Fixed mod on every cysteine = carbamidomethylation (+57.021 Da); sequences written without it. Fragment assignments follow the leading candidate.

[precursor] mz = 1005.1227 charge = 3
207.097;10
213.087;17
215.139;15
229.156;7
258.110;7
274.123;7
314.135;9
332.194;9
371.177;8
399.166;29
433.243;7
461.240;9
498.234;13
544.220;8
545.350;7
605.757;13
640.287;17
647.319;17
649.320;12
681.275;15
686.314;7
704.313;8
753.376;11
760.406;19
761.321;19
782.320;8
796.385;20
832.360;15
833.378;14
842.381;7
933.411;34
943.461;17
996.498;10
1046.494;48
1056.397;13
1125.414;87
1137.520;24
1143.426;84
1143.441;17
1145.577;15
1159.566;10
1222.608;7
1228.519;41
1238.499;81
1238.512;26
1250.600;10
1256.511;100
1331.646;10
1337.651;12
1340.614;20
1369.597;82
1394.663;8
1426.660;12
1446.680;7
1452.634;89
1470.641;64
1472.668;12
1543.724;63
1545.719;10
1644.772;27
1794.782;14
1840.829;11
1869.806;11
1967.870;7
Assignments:
y(2) +TS	207.097
y(6)	704.313
y(7) +G	761.321
y(8) +A	832.360
y(9) +T	933.411
y(10) +L	1046.494
y(11) +V	1145.577
y(12) +W	1331.646
y(13) +D	1446.680
y(14) +P	1543.724
y(15) +T	1644.772
b(5)	544.220
b(6) +H	681.275
b(7) +T	782.320
b(10) +CGG	1056.397
b(11) +S	1143.426
b(12) +L	1256.511
b(13) +I	1369.597
b(14) +T	1470.641
b(18)	1967.870
b(11)-H2O	1125.414
b(12)-H2O	1238.499
b(14)-H2O	1452.634
a(12)	1228.519
PD internal	213.087
IT internal	215.139
CI internal	274.123
TPD internal	314.135
PDW internal	399.166
PDWV internal	498.234
y(8) isotope	833.378
What it could be:
1. DGSFHHTCGGSLITPDWVLTAGHCISTS (confidence 99%)
Mass error: -1.1 ppm
Intensity explained: 72%
Source protein: Chymotrypsin-like elastase family member 3B (Cela3b, Q9CQ52)
Residues: 50-77
Protein's organism: Mus musculus
Specificity: one end was not made by the enzyme

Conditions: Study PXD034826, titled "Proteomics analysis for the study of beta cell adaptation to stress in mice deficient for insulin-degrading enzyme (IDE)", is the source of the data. Sample: Mus musculus. Proteolysis was carried out with trypsin. MS/MS acquired on timsTOF. Multiply charged fragments may be listed at their singly charged m/z, since the data were charge-deconvoluted.